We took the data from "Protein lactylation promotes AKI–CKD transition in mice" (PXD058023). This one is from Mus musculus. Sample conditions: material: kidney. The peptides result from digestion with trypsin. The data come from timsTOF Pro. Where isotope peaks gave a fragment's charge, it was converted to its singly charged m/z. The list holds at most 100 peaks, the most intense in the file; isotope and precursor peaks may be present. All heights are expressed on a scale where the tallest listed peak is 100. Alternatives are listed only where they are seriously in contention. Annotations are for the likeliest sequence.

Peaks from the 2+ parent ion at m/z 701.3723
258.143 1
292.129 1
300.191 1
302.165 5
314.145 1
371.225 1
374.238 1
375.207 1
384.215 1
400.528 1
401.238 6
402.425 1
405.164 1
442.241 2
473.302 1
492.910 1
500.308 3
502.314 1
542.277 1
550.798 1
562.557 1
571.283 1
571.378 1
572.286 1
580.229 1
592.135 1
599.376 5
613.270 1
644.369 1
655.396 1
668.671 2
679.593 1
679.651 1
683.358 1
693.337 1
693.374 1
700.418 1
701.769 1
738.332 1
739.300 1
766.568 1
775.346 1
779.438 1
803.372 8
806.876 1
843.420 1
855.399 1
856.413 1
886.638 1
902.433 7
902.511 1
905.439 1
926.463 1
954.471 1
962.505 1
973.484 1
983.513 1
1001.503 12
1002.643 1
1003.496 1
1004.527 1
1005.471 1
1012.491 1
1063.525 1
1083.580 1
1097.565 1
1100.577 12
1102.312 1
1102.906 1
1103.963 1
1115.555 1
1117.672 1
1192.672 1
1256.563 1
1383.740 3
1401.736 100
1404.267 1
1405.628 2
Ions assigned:
442.24  y4+
571.28  y5+ +E
803.37  y7+ +TM
902.43  y8+ +V
1001.50  y9+ +V
1100.58  y10+ +V
550.80  y10++
401.24  b3+ +TK(lac)V
500.31  b4+ +V
599.38  b5+ +V
1097.57  b9+
542.28  y10-NH3++
384.22  b3-NH3+
571.38  a5+
1401.74  precursor+
300.19  internal VVT
Top hit: TK(lac)VVVTMEHSAK (low)
Neutral mass: 1400.730 Da